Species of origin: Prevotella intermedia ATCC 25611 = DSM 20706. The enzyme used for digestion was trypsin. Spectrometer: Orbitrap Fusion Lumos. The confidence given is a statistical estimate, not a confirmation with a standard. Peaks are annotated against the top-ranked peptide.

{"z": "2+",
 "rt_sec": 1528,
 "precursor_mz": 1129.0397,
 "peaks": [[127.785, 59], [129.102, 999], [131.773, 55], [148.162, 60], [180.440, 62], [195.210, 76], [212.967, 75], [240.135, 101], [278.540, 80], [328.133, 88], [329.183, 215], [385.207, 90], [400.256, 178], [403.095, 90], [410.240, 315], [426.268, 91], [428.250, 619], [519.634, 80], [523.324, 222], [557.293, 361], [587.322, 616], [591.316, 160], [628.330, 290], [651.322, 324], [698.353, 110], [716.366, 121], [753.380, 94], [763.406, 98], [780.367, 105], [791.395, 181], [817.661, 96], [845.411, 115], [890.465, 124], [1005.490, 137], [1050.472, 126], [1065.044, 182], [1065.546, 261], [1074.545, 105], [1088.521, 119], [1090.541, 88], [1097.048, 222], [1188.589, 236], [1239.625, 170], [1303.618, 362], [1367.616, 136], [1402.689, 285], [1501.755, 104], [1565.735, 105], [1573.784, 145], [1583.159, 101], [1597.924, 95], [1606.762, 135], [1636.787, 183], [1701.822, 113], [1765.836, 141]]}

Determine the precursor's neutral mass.
2256.065 Da [(m/z − 1.00728) × 2].

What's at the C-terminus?
Lysine, i.e. K.

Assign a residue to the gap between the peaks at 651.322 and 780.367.
It works out to 129.045, which fits glutamate (E) (residue mass 129.043).

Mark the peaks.
651.322 y5
780.367 y6 +E
1367.616 y11
329.183 b3 +AEK
428.250 b4 +V
557.293 b5 +E
628.330 b6 +A
791.395 b7 +Y
890.465 b8 +V
1005.490 b9 +D
1606.762 b14
129.102 y1-18
587.322 y5-64
716.366 y6-64
845.411 y7-64
1074.545 y9-64
1188.589 y10-64
1303.618 y11-64
1402.689 y12-64
1636.787 y14-64
1765.836 y15-64
410.240 b4-18
400.256 a4
1097.048 p-64(2+)

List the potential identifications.
AEKVEAYVDNTKEEPM(ox)M(ox)LK
How sure: confident, 99%

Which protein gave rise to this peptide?
Peptidase M16 (CUC04_10990, A0A2G9IDH9), residues 490 to 508; number of other genes with the same peptide: 13.